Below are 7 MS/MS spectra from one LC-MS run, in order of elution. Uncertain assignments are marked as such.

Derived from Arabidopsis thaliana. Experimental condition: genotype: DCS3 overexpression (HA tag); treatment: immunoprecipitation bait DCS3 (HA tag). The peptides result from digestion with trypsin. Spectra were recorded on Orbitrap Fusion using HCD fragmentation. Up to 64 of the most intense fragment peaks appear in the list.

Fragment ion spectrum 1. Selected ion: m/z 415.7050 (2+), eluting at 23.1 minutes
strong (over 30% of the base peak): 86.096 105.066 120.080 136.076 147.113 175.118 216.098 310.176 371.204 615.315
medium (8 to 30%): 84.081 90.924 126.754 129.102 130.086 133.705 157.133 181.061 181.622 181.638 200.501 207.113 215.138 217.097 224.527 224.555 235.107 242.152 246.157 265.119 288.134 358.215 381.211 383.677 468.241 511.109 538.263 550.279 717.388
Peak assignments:
y1	147.113
y2	310.176
y3	381.211
y4	468.241
y5	615.315
b2	216.098
y1-H2O	129.102
y1-NH3	130.086
immonium K-NH3	84.081
immonium F	120.080
immonium Y	136.076
Interpretation: SQFSAYK
Estimated confidence: 90%

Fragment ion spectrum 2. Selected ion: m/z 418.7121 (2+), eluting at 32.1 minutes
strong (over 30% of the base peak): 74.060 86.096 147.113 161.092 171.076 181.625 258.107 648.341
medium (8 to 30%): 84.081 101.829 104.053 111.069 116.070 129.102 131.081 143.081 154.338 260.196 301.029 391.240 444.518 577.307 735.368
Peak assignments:
y1	147.113
y2	260.196
y3	391.240
y5	577.307
y6	648.341
y7	735.368
y1-H2O	129.102
b2-H2O	171.076
a1	74.060
a2	161.092
internal AA	143.081
internal AAD	258.107
immonium K-NH3	84.081
immonium L/I	86.096
immonium M	104.053
Interpretation: TSAADMLK
Estimated confidence: 95%

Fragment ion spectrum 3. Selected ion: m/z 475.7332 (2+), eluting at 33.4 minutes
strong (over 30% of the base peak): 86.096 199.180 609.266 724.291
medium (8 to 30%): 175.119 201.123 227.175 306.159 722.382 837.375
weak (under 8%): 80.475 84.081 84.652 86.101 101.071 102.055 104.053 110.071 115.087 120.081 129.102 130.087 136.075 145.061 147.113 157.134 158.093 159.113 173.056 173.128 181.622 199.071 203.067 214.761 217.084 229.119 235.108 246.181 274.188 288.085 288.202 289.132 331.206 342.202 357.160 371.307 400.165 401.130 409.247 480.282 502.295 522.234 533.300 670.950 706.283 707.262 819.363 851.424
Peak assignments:
y1	175.119
y2	306.159
y4	522.234
y5	609.266
y6	724.291
y7	837.375
b2	227.175
b3	342.202
y1-NH3	158.093
y2-NH3	289.132
y6-H2O	706.283
y6-NH3	707.262
y7-H2O	819.363
a2	199.180
internal LD-CO	201.123
internal DS	203.067
internal LD	229.119
immonium L/I	86.096
immonium E	102.055
immonium M	104.053
Interpretation: LLDSSEMR
Estimated confidence: 95%

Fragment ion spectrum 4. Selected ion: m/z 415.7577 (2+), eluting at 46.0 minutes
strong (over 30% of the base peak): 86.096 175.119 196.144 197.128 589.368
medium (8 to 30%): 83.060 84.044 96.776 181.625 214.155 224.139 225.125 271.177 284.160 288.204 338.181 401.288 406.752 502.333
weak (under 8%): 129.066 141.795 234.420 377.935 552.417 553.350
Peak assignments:
y1	175.119
y2	288.204
y3	401.288
y4	502.333
y5	589.368
y2-NH3	271.177
b2-H2O	224.139
b2-NH3	225.125
a2	214.155
precursor-H2O²⁺	406.752
immonium Q-NH3	84.044
immonium L/I	86.096
Interpretation: QLSTLIR
Estimated confidence: 20%
Competing matches: QLSTLLR (20%); QLSTILR (20%); QISTLLR (20%)

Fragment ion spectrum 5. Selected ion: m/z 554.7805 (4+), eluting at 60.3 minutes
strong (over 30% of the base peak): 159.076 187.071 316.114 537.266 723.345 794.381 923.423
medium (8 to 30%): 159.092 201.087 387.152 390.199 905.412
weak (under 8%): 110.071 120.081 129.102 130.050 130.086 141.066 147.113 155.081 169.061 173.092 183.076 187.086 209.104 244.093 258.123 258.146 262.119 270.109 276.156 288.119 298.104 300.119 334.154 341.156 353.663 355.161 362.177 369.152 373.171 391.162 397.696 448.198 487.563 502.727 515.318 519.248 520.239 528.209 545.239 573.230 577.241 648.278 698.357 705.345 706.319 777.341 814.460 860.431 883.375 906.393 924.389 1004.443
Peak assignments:
y1	147.113
y5	515.318
y8	814.460
b2	209.104
y1-H2O	129.102
y1-NH3	130.086
immonium H	110.071
immonium F	120.081
Interpretation: AHFSGLHVNGHMNGLEPSALK
Estimated confidence: 30%

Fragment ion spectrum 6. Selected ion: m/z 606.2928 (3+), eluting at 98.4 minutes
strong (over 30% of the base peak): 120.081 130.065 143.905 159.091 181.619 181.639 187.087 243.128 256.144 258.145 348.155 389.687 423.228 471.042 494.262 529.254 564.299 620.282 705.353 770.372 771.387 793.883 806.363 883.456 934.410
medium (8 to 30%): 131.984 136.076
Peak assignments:
y3	423.228
y4	494.262
y6	770.372
y7	883.456
b5	620.282
b6	806.363
b7	934.410
y2-H2O	258.145
internal FEA	348.155
immonium F	120.081
immonium Y	136.076
immonium W	159.091
Interpretation: YRDQGWQIFEAFEK
Estimated confidence: 90%

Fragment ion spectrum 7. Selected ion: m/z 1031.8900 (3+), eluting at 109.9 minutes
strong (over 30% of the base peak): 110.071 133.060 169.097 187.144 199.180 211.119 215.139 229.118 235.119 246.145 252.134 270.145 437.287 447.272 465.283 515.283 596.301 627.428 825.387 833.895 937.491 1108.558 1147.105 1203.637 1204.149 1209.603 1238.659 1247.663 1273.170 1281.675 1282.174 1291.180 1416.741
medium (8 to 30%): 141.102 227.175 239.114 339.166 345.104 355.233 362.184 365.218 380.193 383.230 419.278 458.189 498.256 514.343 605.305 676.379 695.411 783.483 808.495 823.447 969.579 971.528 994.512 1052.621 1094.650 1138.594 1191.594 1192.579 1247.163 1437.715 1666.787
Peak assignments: none
Interpretation: no peptide assigned